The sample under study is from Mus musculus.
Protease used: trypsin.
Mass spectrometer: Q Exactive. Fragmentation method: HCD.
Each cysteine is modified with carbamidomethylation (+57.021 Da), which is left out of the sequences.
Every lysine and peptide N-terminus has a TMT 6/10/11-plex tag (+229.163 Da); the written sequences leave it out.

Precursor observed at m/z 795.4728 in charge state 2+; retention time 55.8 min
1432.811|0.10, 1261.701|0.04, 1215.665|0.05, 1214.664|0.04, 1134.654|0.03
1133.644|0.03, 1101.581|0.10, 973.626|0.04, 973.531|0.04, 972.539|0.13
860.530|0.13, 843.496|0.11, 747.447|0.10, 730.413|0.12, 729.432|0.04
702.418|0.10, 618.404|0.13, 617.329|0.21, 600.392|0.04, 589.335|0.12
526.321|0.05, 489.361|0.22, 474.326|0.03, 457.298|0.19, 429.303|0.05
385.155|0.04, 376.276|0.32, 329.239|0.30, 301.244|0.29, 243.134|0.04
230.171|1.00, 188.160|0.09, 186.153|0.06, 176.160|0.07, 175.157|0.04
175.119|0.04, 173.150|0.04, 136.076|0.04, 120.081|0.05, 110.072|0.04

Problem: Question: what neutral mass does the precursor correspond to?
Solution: 1588.931 Da, i.e. (m/z − 1.00728) × 2.

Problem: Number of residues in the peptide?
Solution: Its length is 9 residues.

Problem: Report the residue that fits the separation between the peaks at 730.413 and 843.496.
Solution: The two peaks differ by 113.083; this matches leucine or isoleucine (L/I), residue mass 113.084.

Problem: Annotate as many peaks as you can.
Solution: 230.171 = whole tag | 243.134 = internal-LE | 301.244 = a1 | 329.239 = b1 | 376.276 = y1 | 429.303 = a2 | 457.298 = b2 | 489.361 = y2 | 589.335 = a3 | 600.392 = y3-H2O | 617.329 = b3 | 618.404 = y3 | 702.418 = a4 | 729.432 = y4-H2O | 730.413 = b4 | 747.447 = y4 | 843.496 = b5 | 860.530 = y5 | 972.539 = b6 | 1101.581 = b7 | 1133.644 = y7 | 1134.654 = y7 isotope | 1214.664 = b8 | 1215.665 = b8 isotope | 1261.701 = y8

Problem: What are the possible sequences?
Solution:
- VQCILEELK 0.99

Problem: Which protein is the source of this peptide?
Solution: Ribosomal biogenesis protein LAS1L (Las1l, A2BE28), residues 288 to 296.

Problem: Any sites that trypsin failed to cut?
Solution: None.

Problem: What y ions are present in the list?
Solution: y1, y2, y3, y4, y5, y7 and y8.